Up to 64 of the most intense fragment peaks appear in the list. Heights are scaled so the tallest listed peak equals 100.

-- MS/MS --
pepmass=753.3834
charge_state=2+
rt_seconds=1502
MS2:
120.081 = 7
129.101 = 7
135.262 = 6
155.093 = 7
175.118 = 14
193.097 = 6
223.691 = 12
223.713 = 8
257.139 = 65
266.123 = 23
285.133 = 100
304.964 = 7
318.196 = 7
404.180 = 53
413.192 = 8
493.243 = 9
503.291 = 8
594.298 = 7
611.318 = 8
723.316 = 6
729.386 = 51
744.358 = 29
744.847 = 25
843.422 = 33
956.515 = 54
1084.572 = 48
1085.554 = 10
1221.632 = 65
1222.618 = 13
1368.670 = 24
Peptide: HFHQLNPEVTQR
Confidence: secure
Calculated monoisotopic mass: 1504.7535 Da
Explained intensity: 74%
From protein: Polyamine-modulated factor 1 (Pmf1, Q9CPV5)
Organism: Mus musculus
Precursor neutral mass: 1504.752 Da
Order not shown by the fragments: H1-F2, P7-E8, V9-Q11
Annotated peaks: 285.13 = b_2, 1221.63 = y_10, 257.14 = a_2, 956.52 = y_8, 404.18 = b_3-18, 729.39 = y_6, 1084.57 = y_9, 843.42 = y_7, 266.12 = int. HQ, 175.12 = y_1, 503.29 = y_4, 611.32 = y_10^2+, 413.19 = int. FHQ, 120.08 = imm(F)

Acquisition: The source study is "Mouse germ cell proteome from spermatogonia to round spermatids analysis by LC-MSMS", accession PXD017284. Sample: Mus musculus. Recorded for this sample: material: male germ cells; fraction: fraction 3. Proteins were subjected to digestion with trypsin. The peptide ions were fragmented by HCD; the mass spectrometer was Q Exactive HF.